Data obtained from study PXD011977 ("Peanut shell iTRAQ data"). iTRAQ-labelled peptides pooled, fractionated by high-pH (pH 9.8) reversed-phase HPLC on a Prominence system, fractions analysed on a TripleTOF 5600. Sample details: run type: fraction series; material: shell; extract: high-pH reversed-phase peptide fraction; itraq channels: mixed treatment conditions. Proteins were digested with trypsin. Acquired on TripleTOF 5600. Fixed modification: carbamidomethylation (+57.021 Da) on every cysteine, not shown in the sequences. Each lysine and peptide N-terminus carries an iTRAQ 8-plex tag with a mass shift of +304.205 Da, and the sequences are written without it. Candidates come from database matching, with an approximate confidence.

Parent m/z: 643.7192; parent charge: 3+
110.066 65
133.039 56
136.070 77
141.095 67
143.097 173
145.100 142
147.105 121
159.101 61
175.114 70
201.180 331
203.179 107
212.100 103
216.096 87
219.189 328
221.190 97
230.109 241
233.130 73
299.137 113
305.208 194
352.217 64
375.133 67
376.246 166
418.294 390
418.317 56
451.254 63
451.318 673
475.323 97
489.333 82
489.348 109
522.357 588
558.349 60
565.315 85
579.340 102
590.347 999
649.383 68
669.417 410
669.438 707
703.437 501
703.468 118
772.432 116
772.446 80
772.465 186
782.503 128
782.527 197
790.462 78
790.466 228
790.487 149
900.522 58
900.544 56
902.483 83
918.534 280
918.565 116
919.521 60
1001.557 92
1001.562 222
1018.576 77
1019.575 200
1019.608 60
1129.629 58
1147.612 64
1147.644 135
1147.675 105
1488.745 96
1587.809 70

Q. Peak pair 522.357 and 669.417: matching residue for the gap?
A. A difference of 147.060 is observed; it matches phenylalanine (F), residue mass 147.068.

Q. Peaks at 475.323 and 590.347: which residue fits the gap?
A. A difference of 115.024 is observed; it matches aspartate (D), residue mass 115.027.

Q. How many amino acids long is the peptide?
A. 12 residues.

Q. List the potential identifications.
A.
1. LGDLSQTQIFAK (near certain)

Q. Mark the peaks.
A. 590.347 b(3), 451.318 y(1), 522.357 y(2), 703.437 b(4), 669.417 y(3), 418.294 b(1), 918.534 b(6), 1019.575 b(7), 782.503 y(4), 475.323 b(2), 1001.557 b(7)-H2O, 216.096 int SQ, 772.446 b(5)-H2O, 790.462 b(5), 1147.612 b(8), 1129.629 b(8)-H2O, 900.522 b(6)-H2O

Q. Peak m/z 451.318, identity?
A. Peak m/z 451.318 -> y(1): the last residue (K), charge 1+.

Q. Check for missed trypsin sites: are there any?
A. No missed cleavages.

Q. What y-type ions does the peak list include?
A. y1, y2, y3 and y4.